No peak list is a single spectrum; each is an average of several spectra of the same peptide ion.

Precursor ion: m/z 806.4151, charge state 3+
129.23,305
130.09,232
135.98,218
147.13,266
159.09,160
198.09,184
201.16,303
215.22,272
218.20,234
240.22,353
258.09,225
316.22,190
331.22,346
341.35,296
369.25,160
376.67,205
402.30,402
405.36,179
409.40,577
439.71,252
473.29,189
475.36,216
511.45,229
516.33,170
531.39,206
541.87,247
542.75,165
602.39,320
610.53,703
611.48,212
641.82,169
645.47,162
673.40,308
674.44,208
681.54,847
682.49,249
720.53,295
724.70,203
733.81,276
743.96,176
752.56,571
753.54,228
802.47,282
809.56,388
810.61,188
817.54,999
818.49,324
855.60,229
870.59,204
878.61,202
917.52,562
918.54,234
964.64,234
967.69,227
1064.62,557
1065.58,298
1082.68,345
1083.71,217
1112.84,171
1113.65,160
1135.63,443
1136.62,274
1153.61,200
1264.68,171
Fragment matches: 147.13: y_1, 218.20: y_2, 331.22: y_3, 402.30: y_4, 531.39: y_5, 602.39: y_6, 673.40: y_7, 802.47: y_8, 917.52: y_9, 1064.62: y_10, 1135.63: y_11, 1264.68: y_12, 369.25: b_3, 511.45: b_5, 610.53: b_6, 681.54: b_7, 752.56: b_8, 809.56: b_9, 405.36: b_9^2+, 967.69: b_11, 1082.68: b_12, 541.87: b_12^2+, 1153.61: b_13, 641.82: b_14^2+, 878.61: b_10-H2O, 129.23: a_1 or y_1-H2O, 341.35: a_3 or b_7^2+, 611.48: b_6 isotope, 682.49: b_7 isotope, 753.54: b_8 isotope, 810.61: b_9 isotope, 918.54: y_9 isotope, 1065.58: y_10 isotope, 1083.71: b_12 isotope, 1136.62: y_11 isotope
Ranking: {"RLVAAVAAGSADAEAFDEAAEALAK": "99%"}
PTMs: none
Calculated monoisotopic mass: 2416.2234 Da
Intensity explained: 59%
Bond coverage: 20 of 24
Order not fixed by the main ion series: R1-V3, S10-A11

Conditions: organism=Zea mays. The spectra were recorded with HCD fragmentation. Low-resolution MS/MS; allow 0.5 m/z on fragment masses.